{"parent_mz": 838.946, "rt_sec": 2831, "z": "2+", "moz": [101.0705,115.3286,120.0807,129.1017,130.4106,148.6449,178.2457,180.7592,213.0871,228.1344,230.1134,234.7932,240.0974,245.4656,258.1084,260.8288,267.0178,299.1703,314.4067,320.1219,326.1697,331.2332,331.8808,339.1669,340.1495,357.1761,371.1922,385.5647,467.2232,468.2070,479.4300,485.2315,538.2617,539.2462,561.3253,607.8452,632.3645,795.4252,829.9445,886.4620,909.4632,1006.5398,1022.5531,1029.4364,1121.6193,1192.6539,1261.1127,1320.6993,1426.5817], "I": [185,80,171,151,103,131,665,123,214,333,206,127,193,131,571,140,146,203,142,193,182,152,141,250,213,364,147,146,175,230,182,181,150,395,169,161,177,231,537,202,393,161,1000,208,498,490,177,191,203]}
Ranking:
* QEVQAVLNYATEIAK (99%)
Mods: none; Formula: C74H121N19O25; Matched intensity: 64%; Bonds covered: 10 of 14; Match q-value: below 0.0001; Order taken from the database: Q1-E2, T11-E12, I13-K15
Interpreted peaks: {"101.0705": "a1", "129.1017": "y1-18", "228.1344": "int(VQ)", "230.1134": "a2", "240.0974": "b2-18", "258.1084": "b2", "299.1703": "int(VQA)", "331.2332": "y3", "339.1669": "b3-18", "340.1495": "b3-17", "357.1761": "b3", "467.2232": "b4-18", "468.2070": "b4-17", "485.2315": "b4", "538.2617": "b5-18", "539.2462": "b5-17", "561.3253": "y5", "632.3645": "y6", "795.4252": "y7", "829.9445": "p-18(2+)", "909.4632": "y8", "1022.5531": "y9", "1121.6193": "y10", "1192.6539": "y11", "1320.6993": "y12"}

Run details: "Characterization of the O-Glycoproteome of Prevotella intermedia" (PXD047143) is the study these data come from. Organism: Prevotella intermedia ATCC 25611 = DSM 20706. Prevotella intermedia was fractionated into membrane, soluble, detergent-extracted inner membrane and outer membrane vesicle samples to characterise its O-glycoproteome. Some membrane and vesicle samples were partially deglycosylated with trifluoromethanesulfonic acid. Proteins were separated by SDS-PAGE into 12 gel segments, digested and analysed by LC-MS/MS. Sample details: strain: ATCC 25611. Enzyme used for proteolysis: trypsin. The instrument in this experiment was Orbitrap Fusion Lumos.